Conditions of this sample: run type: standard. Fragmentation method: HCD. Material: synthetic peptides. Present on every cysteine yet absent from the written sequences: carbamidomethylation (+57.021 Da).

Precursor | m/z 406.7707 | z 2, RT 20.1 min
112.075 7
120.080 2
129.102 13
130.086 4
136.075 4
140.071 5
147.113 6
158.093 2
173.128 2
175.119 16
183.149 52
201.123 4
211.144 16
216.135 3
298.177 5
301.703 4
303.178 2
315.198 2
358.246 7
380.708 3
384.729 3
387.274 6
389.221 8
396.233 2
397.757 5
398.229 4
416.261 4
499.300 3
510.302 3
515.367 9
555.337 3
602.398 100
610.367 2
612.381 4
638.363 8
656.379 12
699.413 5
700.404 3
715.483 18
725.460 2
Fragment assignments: y1-NH3 = 158.093, int(IS-CO) = 173.128, y1 = 175.119, a2 = 183.149, int(IS) = 201.123, b2 = 211.144, int(SK) = 216.135, b3 = 298.177, y5²⁺ = 301.703, y6²⁺ = 358.246, y3 = 387.274, y4 = 515.367, y5 = 602.398, y6 = 715.483
Best match: PISKVIR 98%
Precursor mass error: -1.4 ppm
Share of listed intensity explained: 67%
Bonds covered: 5 of 6
Order not shown by the fragments: V5-I6